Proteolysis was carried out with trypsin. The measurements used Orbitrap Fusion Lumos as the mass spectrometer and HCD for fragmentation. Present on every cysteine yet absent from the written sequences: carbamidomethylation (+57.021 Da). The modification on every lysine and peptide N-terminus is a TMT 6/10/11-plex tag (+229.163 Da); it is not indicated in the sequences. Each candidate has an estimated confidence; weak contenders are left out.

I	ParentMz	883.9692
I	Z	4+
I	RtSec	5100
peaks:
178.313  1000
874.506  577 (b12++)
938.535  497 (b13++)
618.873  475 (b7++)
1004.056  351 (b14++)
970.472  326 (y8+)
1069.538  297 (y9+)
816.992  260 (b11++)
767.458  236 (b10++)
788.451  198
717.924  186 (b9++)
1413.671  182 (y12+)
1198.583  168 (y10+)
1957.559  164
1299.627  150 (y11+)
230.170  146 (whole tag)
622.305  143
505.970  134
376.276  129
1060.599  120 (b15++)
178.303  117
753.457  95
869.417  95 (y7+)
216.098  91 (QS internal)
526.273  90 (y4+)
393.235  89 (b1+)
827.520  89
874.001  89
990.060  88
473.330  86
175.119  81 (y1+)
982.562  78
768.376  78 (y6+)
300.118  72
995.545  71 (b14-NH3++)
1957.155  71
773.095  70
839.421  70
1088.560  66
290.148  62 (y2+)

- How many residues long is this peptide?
  Residues: 27.

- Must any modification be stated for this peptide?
  None.

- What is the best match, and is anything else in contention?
  - YITQSGKPTVVDQMLNTEVTTNQHVDR (0.99)